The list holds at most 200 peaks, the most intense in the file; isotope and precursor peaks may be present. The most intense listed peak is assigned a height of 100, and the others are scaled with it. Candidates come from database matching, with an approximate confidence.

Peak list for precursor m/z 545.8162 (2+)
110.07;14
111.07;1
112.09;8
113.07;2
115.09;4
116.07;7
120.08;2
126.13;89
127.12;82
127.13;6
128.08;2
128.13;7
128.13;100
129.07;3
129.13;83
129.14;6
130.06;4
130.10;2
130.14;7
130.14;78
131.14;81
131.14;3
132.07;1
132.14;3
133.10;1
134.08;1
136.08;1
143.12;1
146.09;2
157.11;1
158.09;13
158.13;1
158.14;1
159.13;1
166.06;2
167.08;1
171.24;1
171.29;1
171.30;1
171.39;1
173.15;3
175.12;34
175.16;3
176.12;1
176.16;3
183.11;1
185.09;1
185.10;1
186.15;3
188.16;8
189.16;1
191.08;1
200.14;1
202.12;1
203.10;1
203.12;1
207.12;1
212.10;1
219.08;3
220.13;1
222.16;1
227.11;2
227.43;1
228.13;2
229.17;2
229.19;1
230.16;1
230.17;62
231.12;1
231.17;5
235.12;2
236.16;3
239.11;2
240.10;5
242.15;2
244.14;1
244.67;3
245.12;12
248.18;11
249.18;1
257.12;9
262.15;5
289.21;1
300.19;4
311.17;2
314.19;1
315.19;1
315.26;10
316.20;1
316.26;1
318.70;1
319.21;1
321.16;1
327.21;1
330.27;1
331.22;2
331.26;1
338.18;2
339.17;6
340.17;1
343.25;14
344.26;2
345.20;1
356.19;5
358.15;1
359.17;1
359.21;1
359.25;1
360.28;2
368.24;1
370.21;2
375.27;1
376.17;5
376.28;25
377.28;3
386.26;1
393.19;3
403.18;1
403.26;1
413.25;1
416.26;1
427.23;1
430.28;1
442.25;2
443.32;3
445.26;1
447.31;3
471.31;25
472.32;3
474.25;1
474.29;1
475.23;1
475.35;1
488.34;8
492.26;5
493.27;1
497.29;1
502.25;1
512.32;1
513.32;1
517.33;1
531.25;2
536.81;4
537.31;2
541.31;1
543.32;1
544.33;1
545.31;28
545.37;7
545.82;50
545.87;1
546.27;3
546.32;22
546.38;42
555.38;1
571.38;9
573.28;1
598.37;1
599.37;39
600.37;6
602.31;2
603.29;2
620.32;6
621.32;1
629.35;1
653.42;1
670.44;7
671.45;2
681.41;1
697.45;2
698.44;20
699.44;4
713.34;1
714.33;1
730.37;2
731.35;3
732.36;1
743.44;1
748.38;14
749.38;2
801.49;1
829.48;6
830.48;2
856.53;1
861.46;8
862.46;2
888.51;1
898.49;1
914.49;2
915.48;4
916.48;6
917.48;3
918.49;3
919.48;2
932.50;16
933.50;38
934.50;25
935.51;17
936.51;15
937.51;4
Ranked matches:
#1 (+229.16)-LQQVMSR, 0.99
Formula: C43[13C]4H84N13[15N]O13S
Mass error: +1.0 ppm
Bond coverage: 6 of 6
Taxon: Homo sapiens
Neutral mass: 1089.618 Da
Matched peaks: 112.09 [imm. R-NH3]; 126.13 [reporter]; 127.12 [reporter]; 127.13 [reporter]; 128.13 [reporter]; 128.13 [reporter]; 129.13 [reporter]; 129.14 [reporter]; 130.14 [reporter]; 130.14 [reporter]; 131.14 [reporter]; 131.14 [reporter]; 132.14 [reporter 13C]; 157.11 [y1-H2O]; 158.09 [y1-NH3]; 175.12 [y1]; 176.12 [y1 13C]; 191.08 [internal MS-CO]; 200.14 [internal QV-CO]; 203.12 [internal VM-CO]; 219.08 [internal MS]; 228.13 [internal QV]; 230.17 [whole tag]; 231.12 [internal VM]; 231.17 [whole tag 13C]; 244.14 [y2-H2O]; 245.12 [y2-NH3]; 257.12 [internal QQ]; 262.15 [y2]; 315.26 [a1]; 316.26 [a1 13C]; 343.25 [b1]; 344.26 [b1 13C]; 356.19 [internal QQV]; 359.17 [internal QVM]; 376.17 [y3-NH3]; 393.19 [y3]; 443.32 [a2]; 471.31 [b2]; 472.32 [b2 13C]; 474.25 [y4-H2O]; 475.23 [y4-NH3]; 492.26 [y4]; 493.27 [y4 13C]; 536.81 [p-H2O(2+)]; 545.82 [p(2+)]; 546.32 [p(2+) 13C]; 571.38 [a3]; 599.37 [b3]; 600.37 [b3 13C]; 602.31 [y5-H2O]; 603.29 [y5-NH3]; 620.32 [y5]; 621.32 [y5 13C]; 670.44 [a4]; 671.45 [a4 13C]; 681.41 [b4-NH3]; 698.44 [b4]; 699.44 [b4 13C]; 730.37 [y6-H2O]; 731.35 [y6-NH3]; 732.36 [y6-NH3 13C]; 748.38 [y6]; 749.38 [y6 13C]; 801.49 [a5]; 829.48 [b5]; 830.48 [b5 13C]

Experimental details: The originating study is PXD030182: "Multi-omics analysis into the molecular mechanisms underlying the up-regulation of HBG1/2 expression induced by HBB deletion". The sample was prepared from Homo sapiens. Sample conditions: strain: HUDEP2; material: cells; mixed conditions: wild type and HBB knockout. Peptides were generated by digestion with trypsin. The mass spectrometer used was LTQ Orbitrap, with HCD as the fragmentation method.